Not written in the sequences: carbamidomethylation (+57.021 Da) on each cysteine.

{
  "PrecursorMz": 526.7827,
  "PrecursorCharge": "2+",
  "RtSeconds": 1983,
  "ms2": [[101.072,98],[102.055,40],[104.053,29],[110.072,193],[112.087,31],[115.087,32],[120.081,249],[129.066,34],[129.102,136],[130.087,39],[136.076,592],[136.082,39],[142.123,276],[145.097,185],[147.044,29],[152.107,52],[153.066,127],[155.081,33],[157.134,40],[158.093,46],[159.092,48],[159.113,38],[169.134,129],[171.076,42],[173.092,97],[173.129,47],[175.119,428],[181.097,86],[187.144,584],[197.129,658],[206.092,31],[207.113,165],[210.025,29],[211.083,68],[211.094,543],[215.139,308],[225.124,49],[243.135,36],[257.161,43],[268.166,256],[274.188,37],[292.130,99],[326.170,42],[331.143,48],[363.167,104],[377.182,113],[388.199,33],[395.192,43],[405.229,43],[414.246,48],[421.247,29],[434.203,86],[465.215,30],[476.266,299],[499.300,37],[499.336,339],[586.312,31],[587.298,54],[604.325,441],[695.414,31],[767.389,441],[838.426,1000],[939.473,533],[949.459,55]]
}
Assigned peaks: y1 +R at 175.119 | y2 +V at 274.188 | y3 +M at 405.229 | y4 +A at 476.266 | y5 +Q at 604.325 | y6 +Y at 767.389 | y7 +A at 838.426 | y8 +T at 939.473 | b2 +IT at 215.139 | y1-NH3 at 158.093 | y2-NH3 at 257.161 | y3-NH3 at 388.199 | y5-NH3 at 587.298 | b2-H2O at 197.129 | b3-H2O at 268.166 | a2 at 187.144 | int. TA-CO at 145.097 | int. TA-H2O at 155.081 | int. TA at 173.092 | int. YQ at 292.130 | int. QAM at 331.143 | int. AYQ at 363.167 | int. AYQA at 434.203 | immonium Q at 101.072 | immonium M at 104.053 | immonium R-NH3 at 112.087 | immonium Y at 136.076
ID: ITAYQAMVR
How sure: 0.99
PTMs: none
Monoisotopic mass: 1051.5485 Da
Precursor error: +2.3 ppm
Order not shown by the fragments: none

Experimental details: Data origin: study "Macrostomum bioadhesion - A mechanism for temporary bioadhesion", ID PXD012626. This one is from Macrostomum lignano. Sample conditions: strain: DV1; material: tail tissue; extract: deglycosylated. Cleavage enzyme: trypsin. Data were collected with HCD fragmentation on Q Exactive.